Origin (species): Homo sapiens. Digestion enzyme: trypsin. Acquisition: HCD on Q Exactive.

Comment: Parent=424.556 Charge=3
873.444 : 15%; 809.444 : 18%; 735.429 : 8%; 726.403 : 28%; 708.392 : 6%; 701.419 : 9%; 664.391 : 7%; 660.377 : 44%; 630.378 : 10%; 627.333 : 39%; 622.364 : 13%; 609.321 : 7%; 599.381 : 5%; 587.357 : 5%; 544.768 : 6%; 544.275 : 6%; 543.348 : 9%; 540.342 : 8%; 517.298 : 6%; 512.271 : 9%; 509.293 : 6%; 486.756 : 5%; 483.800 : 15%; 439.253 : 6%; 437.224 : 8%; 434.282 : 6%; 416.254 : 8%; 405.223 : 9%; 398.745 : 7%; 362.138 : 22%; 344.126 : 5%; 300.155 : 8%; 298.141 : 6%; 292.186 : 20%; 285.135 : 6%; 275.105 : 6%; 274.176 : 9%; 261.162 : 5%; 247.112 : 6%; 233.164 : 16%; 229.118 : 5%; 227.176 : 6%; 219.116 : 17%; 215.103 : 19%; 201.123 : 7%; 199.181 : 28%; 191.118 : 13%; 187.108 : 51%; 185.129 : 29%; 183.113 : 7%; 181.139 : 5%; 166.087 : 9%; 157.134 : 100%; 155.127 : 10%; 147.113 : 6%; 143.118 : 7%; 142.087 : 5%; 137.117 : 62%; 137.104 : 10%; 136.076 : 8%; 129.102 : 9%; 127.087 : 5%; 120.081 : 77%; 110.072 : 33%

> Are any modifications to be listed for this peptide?
Yes - oxidation on M5 and a heavy SILAC label on K11.

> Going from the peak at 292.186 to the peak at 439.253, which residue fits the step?
Delta = 147.067; match: phenylalanine (F) (residue mass 147.068).

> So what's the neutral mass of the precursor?
With 1.00728 as the proton mass, (m/z − 1.00728) × 3 = 1270.646 Da.

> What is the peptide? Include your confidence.
ALDVM(+15.99)VSTFHK(+8.01) (confidence 99%)

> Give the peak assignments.
157.13,a(2)
120.08,immonium F
137.12,y(1)-H2O
187.11,int(VS)
627.33,y(5)
110.07,immonium H
185.13,b(2)
726.40,y(6)
362.14,int(DVM(+15.99))
292.19,y(2)
215.10,int(DV)
809.44,y(7)-CH4SO
219.12,int(VM(+15.99)-CO)
873.44,y(7)
155.13,y(1)
405.22,y(7)-CH4SO++
512.27,y(9)-CH4SO++
274.18,y(2)-H2O
437.22,y(7)++
300.16,b(3)
201.12,int(LD-CO)
609.32,y(5)-H2O
247.11,int(VM(+15.99))
544.28,y(9)++
285.14,int(FH)
439.25,y(3)
708.39,y(6)-H2O
486.76,y(8)++
229.12,int(LD)

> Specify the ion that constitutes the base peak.
The signal at m/z 157.134 corresponds to a(2), namely the first 2 residues (AL), charge 1+, minus CO.

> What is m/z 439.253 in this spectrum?
The ion observed at m/z 439.253 is y(3). It represents the last 3 residues (FHK), charge 1+.

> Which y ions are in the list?
y1, y2, y3, y5, y6, y7, y8 and y9.

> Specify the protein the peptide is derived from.
Protein S100-A4 (S100A4, P26447), residues 8 to 18.